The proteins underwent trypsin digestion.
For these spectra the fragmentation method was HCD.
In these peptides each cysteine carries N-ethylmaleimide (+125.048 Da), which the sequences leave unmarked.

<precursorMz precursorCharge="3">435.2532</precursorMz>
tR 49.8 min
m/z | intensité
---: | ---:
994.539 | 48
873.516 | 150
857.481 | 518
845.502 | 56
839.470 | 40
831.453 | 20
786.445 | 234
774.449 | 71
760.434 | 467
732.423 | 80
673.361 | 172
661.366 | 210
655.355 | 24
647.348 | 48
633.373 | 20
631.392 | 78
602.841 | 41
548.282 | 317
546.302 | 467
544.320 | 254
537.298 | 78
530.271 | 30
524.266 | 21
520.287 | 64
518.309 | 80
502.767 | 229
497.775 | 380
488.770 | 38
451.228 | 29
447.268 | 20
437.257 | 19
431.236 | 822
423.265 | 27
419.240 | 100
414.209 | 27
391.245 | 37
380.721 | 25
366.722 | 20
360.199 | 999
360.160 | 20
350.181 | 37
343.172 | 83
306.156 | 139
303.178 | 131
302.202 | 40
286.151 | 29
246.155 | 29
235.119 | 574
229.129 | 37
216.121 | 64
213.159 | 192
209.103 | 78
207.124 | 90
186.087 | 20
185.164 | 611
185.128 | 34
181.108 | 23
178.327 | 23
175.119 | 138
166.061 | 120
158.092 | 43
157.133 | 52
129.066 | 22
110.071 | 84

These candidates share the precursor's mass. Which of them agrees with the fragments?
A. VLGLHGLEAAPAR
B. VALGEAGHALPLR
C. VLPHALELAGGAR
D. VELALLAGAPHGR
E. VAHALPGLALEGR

Answer: C
Matched b and y ions: 5 for A, 2 for B, 22 for C, 3 for D and 2 for E.

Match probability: 99%
Explained peaks: 175.119 -> y1; 246.155 -> y2; 303.178 -> y3; 360.199 -> y4; 431.236 -> y5; 216.121 -> y5(2+); 544.320 -> y6; 673.361 -> y7; 786.445 -> y8; 857.481 -> y9; 994.539 -> y10; 497.775 -> y10(2+); 546.302 -> y11(2+); 602.841 -> y12(2+); 213.159 -> b2; 447.268 -> b4; 518.309 -> b5; 631.392 -> b6; 760.434 -> b7; 380.721 -> b7(2+); 873.516 -> b8; 437.257 -> b8(2+); 158.092 -> y1-NH3; 229.129 -> y2-NH3; 286.151 -> y3-NH3; 343.172 -> y4-NH3; 414.209 -> y5-NH3; 655.355 -> y7-H2O; 839.470 -> y9-H2O; 488.770 -> y10-H2O(2+); 537.298 -> y11-H2O(2+); 185.164 -> a2; 129.066 -> int. AG; 157.133 -> int. AL-CO; 181.108 -> int. HA-CO; 185.128 -> int. AL; 186.087 -> int. AGG; 207.124 -> int. PH-CO; 209.103 -> int. HA; 235.119 -> int. PH; 306.156 -> int. PHA; 419.240 -> int. LPHA; 451.228 -> int. HALE; 548.282 -> int. PHALE; 661.366 -> int. PHALEL; 110.071 -> imm. H